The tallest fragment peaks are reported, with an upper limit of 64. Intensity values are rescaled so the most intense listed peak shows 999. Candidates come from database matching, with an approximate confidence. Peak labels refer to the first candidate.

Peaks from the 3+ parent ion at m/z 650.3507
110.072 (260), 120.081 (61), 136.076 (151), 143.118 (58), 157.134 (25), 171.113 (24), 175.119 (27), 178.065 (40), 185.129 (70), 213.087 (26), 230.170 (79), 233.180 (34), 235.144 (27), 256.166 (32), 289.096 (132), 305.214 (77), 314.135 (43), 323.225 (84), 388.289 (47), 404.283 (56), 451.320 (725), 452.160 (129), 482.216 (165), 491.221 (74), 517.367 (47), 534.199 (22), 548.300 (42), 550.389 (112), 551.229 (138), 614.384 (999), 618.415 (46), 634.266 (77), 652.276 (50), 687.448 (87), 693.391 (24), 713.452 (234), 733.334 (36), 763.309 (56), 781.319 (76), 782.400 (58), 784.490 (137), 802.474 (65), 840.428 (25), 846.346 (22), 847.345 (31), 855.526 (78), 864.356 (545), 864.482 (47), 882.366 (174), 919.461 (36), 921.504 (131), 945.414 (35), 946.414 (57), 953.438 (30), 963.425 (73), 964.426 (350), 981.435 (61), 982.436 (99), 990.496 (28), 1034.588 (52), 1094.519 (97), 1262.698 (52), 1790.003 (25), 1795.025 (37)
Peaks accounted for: y1 +K(tmtpro) (451.320) | y2 +Y (614.384) | y3 +V (713.452) | y4 +A (784.490) | y5 +A (855.526) | b2 +C(cam)Q (289.096) | b3 +Y (452.160) | b4 +V (551.229) | b5 +T (652.276) | b6 +E (781.319) | b7 +T (882.366) | b8 +V (981.435) | b9 +L (1094.519) | b4-NH3 (534.199) | b5-H2O (634.266) | b6-H2O (763.309) | b7-H2O (864.356) | b8-H2O (963.425) | a8 (953.438) | int AV-CO (143.118) | int LA-CO (157.134) | int AV (171.113) | int LA (185.129) | int LAA (256.166) | Y immonium (136.076) | intact tag (305.214)
Leading candidate: C(cam)QYVTETVLAAVYK(tmtpro)
Probability: 99%
Calculated monoisotopic mass: 1948.0300 Da
Precursor error: +0.1 ppm
Matched intensity: 62%
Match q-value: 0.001
From protein: Fructose-bisphosphate aldolase (ALDOA, A0A9F2MXU9)
Taxon: Python bivittatus
Neutral mass: 1948.030 Da

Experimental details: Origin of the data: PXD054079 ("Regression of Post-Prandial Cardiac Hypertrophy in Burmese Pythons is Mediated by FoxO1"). Sampled organism(s): Python bivittatus. Conditions of this sample: material: heart ventricle tissue; mixed: pooled feeding timepoints (TMT multiplex). The digestion used trypsin. The measurements were made on Q Exactive HF-X. Fragment m/z values are singly charged equivalents where a charge could be assigned, and as recorded otherwise.